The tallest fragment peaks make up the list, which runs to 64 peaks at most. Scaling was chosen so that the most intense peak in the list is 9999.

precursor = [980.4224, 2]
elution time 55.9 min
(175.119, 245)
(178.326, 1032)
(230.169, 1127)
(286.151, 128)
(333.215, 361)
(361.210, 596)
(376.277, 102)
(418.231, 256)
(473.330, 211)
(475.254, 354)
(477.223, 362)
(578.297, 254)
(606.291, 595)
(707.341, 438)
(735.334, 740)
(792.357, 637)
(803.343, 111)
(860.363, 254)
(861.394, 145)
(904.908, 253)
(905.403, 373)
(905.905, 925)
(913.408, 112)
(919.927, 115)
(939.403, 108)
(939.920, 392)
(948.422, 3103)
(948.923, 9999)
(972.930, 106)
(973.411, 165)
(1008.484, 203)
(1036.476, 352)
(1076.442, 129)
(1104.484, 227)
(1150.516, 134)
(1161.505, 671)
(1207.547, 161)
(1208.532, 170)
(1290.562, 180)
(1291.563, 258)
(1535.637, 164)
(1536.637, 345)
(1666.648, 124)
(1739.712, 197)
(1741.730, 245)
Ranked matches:
1. [TMT6plex]-MGGMEGPFGGGM[Oxidation]ENMGR (prob. 95%)
2. [TMT6plex]-MGGMEGPFGGGMENM[Oxidation]GR (prob. 5%)
The site of the modification is ambiguous.
Monoisotopic mass: 1958.8310 Da; Mass error: -0.4 ppm; Protein match: Heterogeneous nuclear ribonucleoprotein M (HNRNPM, P52272); Protein positions: 346-362; Precursor neutral mass: 1958.830 Da
Peak identities under the best match:
ion	m/z
y1	175.119
intact tag	230.169
a1	333.215
b1	361.210
b2	418.231
b3	475.254
y4	477.223
a4	578.297
b4	606.291
a5	707.341
b5	735.334
b6	792.357
y8-CH4SO	803.343
y9-CH4SO	860.363
parent-CH4SO++	948.422
a8	1008.484
b8	1036.476
y11-CH4SO	1104.484
b10	1150.516
y12-CH4SO	1161.505
b11	1207.547
y16-CH4SO	1535.637

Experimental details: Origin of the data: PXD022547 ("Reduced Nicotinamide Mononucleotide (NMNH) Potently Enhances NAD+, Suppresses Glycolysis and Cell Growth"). Source organism: Homo sapiens. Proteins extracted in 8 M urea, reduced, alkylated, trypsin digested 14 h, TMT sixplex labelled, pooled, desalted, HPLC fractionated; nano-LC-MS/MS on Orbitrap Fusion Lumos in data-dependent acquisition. Experimental condition: material: cultured cells. The digesting enzyme was trypsin. How were the spectra acquired? On Orbitrap Fusion Lumos, using HCD.